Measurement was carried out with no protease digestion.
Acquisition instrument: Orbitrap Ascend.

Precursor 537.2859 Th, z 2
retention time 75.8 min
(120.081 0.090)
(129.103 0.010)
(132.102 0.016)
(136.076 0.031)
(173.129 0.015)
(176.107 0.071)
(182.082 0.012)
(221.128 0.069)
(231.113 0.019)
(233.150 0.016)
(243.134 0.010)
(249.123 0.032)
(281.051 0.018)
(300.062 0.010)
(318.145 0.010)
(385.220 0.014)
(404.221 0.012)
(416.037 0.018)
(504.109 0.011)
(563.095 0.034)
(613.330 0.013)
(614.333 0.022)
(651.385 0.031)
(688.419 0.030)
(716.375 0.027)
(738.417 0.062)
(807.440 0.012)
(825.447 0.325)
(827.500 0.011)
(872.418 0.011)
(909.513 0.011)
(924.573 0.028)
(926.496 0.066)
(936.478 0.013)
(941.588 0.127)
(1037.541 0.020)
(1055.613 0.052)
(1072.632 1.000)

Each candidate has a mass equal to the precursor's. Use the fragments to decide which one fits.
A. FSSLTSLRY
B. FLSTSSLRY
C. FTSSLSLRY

The answer is C, FTSSLSLRY. Series b and y, matched ions: 2 for A, 2 for B and 6 for C.

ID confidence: 99%
Assigned peaks: Imm-F at 120.081; Imm-Y at 136.076; y1 at 182.082; a2 at 221.128; b2-H2O at 231.113; b2 at 249.123; b3-H2O at 318.145; y7-H2O²⁺ at 404.221; y5 at 651.385; y6 at 738.417; y7-H2O at 807.440; y7 at 825.447; y8 at 926.496